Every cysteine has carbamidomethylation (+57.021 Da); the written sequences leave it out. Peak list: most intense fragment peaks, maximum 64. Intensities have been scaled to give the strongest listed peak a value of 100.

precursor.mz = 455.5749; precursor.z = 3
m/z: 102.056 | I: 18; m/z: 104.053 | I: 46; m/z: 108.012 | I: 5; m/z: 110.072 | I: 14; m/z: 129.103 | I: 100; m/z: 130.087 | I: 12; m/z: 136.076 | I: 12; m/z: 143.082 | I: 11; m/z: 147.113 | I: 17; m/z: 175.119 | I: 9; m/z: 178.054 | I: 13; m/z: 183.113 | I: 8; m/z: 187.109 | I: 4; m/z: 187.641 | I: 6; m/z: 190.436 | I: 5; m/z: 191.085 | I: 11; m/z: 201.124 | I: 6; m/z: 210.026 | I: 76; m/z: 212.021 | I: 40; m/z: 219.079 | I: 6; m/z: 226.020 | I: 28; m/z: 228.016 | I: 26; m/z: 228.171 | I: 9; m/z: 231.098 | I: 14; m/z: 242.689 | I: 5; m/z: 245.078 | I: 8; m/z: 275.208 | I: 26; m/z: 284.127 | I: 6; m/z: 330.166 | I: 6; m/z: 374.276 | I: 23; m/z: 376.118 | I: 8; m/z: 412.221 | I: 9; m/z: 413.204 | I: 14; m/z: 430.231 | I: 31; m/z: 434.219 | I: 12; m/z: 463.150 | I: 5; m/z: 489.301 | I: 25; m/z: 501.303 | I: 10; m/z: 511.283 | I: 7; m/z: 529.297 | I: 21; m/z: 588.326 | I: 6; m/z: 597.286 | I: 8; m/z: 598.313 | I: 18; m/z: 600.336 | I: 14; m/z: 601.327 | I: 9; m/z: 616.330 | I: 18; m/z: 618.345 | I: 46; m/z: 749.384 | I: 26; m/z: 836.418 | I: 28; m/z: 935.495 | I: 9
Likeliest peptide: KATEVSMEDVKK
Estimated probability: 0.99
Molecular formula: C57H101N15O21S
Calculated monoisotopic mass: 1363.7017 Da
Error: +0.8 ppm
Explained intensity: 68%
Observed mass: 1363.703 Da
Peak annotations:
m/z: 102.056 | I: 18 E immonium; m/z: 104.053 | I: 46 M immonium; m/z: 108.012 | I: 5 unknown; m/z: 110.072 | I: 14 unknown; m/z: 129.103 | I: 100 y1-H2O; m/z: 130.087 | I: 12 y1-NH3; m/z: 136.076 | I: 12 unknown; m/z: 143.082 | I: 11 unknown; m/z: 147.113 | I: 17 y1; m/z: 175.119 | I: 9 unknown; m/z: 178.054 | I: 13 unknown; m/z: 183.113 | I: 8 b2-NH3; m/z: 187.109 | I: 4 int(VS); m/z: 187.641 | I: 6 y3^2; m/z: 190.436 | I: 5 unknown; m/z: 191.085 | I: 11 int(SM-CO); m/z: 201.124 | I: 6 unknown; m/z: 210.026 | I: 76 unknown; m/z: 212.021 | I: 40 unknown; m/z: 219.079 | I: 6 int(SM); m/z: 226.020 | I: 28 unknown; m/z: 228.016 | I: 26 unknown; m/z: 228.171 | I: 9 int(VK); m/z: 231.098 | I: 14 int(TE); m/z: 242.689 | I: 5 unknown; m/z: 245.078 | I: 8 int(ED); m/z: 275.208 | I: 26 y2; m/z: 284.127 | I: 6 unknown; m/z: 330.166 | I: 6 int(TEV); m/z: 374.276 | I: 23 y3; m/z: 376.118 | I: 8 int(MED); m/z: 412.221 | I: 9 b4-H2O; m/z: 413.204 | I: 14 b4-NH3; m/z: 430.231 | I: 31 b4; m/z: 434.219 | I: 12 unknown; m/z: 463.150 | I: 5 int(SMED); m/z: 489.301 | I: 25 y4; m/z: 501.303 | I: 10 a5; m/z: 511.283 | I: 7 b5-H2O; m/z: 529.297 | I: 21 b5; m/z: 588.326 | I: 6 unknown; m/z: 597.286 | I: 8 unknown; m/z: 598.313 | I: 18 b6-H2O; m/z: 600.336 | I: 14 y5-H2O; m/z: 601.327 | I: 9 unknown; m/z: 616.330 | I: 18 b6; m/z: 618.345 | I: 46 y5; m/z: 749.384 | I: 26 y6; m/z: 836.418 | I: 28 y7; m/z: 935.495 | I: 9 y8

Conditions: The sample was digested using trypsin. Instrument: Q Exactive; fragmentation: HCD.